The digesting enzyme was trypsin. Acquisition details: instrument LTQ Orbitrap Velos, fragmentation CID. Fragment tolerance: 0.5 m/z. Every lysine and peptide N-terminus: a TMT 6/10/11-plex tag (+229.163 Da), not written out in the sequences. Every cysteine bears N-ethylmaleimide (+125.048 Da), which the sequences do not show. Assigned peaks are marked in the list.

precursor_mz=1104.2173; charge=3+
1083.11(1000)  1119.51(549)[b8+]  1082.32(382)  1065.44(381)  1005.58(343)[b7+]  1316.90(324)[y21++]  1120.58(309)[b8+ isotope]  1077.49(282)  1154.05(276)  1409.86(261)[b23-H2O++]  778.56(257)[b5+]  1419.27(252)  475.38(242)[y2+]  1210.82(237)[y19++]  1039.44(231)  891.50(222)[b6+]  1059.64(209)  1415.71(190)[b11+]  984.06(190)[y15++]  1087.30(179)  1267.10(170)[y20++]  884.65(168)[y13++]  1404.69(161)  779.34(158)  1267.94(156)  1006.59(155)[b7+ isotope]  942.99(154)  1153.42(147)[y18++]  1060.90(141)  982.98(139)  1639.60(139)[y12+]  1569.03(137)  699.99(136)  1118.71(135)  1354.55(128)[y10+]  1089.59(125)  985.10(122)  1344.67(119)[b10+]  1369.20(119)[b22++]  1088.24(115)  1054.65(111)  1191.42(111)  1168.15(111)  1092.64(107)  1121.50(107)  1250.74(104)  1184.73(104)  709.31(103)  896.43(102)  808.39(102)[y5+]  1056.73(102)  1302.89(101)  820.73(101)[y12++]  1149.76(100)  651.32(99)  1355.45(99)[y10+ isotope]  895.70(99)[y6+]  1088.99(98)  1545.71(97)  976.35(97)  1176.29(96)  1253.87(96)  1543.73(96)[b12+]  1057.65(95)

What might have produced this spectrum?
SSFQVLNNPQAQQGCSCGSSFSVKV - 99%

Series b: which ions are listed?
b5, b6, b7, b8, b10, b11, b12 and b22.

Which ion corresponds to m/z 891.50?
m/z: 891.50 | Ion: b6+ | Description: the first 6 residues (SSFQVL), charge 1+

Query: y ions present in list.
y2, y5, y6, y10, y12, y13, y15, y18, y19, y20 and y21.